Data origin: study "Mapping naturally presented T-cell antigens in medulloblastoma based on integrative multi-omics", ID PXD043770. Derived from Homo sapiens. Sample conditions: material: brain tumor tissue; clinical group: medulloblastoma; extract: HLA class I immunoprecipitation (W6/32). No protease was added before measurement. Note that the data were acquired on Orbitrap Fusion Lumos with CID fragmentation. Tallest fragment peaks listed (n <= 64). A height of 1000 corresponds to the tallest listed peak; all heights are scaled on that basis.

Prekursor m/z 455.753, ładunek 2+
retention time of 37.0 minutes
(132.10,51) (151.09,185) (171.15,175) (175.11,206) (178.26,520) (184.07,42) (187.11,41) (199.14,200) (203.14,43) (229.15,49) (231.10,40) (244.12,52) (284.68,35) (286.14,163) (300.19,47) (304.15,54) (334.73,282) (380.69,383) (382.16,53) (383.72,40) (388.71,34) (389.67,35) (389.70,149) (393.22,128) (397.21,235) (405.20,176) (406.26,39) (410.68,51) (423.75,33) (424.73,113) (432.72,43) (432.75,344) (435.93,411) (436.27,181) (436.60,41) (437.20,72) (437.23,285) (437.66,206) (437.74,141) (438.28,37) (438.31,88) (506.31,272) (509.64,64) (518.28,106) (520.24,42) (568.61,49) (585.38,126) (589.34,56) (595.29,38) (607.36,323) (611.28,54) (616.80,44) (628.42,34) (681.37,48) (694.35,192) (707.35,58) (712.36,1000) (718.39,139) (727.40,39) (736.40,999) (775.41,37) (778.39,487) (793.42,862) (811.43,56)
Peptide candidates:
1. VVGHITEGV: 99%
Mods: none
Theoretical neutral mass: 909.4920 Da
Share of listed intensity explained: 51%
Cleavages seen: 7 of 8
Source protein: Conserved oligomeric Golgi complex subunit 6 (COG6, Q9Y2V7)
Location: 345-353
Organism: Homo sapiens
Order taken from the database: G3-H4
Labelled peaks:
- 171.15: a_2
- 175.11: y_2
- 199.14: b_2
- 231.10: internal TE
- 286.14: y_3-H2O
- 304.15: y_3
- 393.22: b_4
- 397.21: b_8 2+
- 405.20: y_4
- 506.31: b_5
- 518.28: y_5
- 589.34: b_6-H2O
- 607.36: b_6
- 694.35: y_7-H2O
- 712.36: y_7
- 718.39: b_7-H2O
- 736.40: b_7
- 775.41: b_8-H2O
- 793.42: b_8
- 811.43: y_8